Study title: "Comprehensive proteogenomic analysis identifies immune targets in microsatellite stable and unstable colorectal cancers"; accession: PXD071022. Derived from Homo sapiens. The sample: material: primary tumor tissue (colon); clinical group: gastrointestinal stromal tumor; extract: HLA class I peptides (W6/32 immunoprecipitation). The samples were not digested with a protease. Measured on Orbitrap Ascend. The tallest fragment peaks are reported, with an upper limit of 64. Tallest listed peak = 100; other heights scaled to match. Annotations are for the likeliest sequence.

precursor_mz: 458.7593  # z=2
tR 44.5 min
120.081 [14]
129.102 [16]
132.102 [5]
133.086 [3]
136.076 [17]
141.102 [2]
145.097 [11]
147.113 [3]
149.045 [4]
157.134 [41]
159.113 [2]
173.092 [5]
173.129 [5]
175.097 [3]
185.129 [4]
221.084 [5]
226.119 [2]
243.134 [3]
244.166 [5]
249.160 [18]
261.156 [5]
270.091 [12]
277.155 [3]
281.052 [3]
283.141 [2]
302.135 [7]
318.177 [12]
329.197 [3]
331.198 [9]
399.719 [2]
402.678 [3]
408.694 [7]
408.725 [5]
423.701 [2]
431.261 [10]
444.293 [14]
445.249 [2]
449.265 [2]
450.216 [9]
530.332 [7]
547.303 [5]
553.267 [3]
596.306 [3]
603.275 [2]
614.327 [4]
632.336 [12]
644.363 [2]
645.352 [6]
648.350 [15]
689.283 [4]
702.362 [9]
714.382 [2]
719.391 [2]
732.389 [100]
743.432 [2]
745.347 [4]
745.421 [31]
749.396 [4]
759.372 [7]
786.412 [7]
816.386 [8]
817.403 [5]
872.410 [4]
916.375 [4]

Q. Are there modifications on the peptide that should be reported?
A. Modifications to report: none.

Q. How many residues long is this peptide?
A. 9 residues long.

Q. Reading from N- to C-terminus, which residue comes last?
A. Lysine, K.

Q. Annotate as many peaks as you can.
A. 129.102 is y1-H2O, 147.113 is y1, 157.134 is a2, 185.129 is b2, 244.166 is a3, 261.156 is y2, 302.135 is SDV internal, 318.177 is y3, 431.261 is y4, 530.332 is y5, 645.352 is y6, 714.382 is y7-H2O, 732.389 is y7

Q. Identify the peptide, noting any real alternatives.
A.
#1 AISDVIGNK - confident, 99%